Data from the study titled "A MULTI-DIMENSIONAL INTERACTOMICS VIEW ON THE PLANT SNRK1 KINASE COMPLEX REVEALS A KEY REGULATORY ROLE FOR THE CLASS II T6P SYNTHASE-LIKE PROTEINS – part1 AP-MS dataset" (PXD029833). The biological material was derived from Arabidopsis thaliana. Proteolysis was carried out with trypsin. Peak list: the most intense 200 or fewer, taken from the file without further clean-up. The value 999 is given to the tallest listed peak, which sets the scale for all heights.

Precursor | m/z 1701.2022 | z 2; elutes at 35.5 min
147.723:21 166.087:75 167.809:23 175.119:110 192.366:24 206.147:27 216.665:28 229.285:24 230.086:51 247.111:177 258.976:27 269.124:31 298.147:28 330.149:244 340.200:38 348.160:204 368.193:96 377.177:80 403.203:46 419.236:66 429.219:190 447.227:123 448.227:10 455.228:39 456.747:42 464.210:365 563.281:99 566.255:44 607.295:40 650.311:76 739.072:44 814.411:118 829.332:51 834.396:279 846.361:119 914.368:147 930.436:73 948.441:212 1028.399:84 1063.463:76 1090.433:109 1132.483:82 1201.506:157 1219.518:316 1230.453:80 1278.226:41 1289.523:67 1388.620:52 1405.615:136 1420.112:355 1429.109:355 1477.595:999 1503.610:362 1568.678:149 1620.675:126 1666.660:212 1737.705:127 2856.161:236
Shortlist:
  VM[Oxidation]TVPGNVSEFDEDQAYSVSS[Phospho]DNPSSVSSDR (0.95)
Elemental formula: C136H210N37O61PS | Theoretical neutral mass: 3400.3926 Da | Error: -0.8 ppm | Matched intensity: 59% | Backbone bonds with an ion: 16 of 30 | Protein's organism: Arabidopsis thaliana | Measured neutral mass: 3400.390 Da | Order taken from the database: V1-M2, P5-V8, S9-Q15, S18-S20, P24-S25, S29-D30
Ion assignments:
464.210	y4
1503.610	y14
1429.109	y27-H3PO4++
1219.518	y12-H3PO4
834.396	y8
330.149	b3-H2O
948.441	y9
1666.660	y15
348.160	b3
429.219	b4-H2O
247.111	b2
1568.678	y15-H3PO4
1405.615	y14-H3PO4
1737.705	y16
447.227	b4
814.411	b8
175.119	y1
563.281	y5
368.193	int. VPGN
1132.483	y11-H3PO4
1230.453	y11
377.177	y3
1063.463	y10
650.311	y6
930.436	y9-H2O
419.236	a4
455.228	int. PGNVS
269.124	int. PGN
448.227	b4 isotope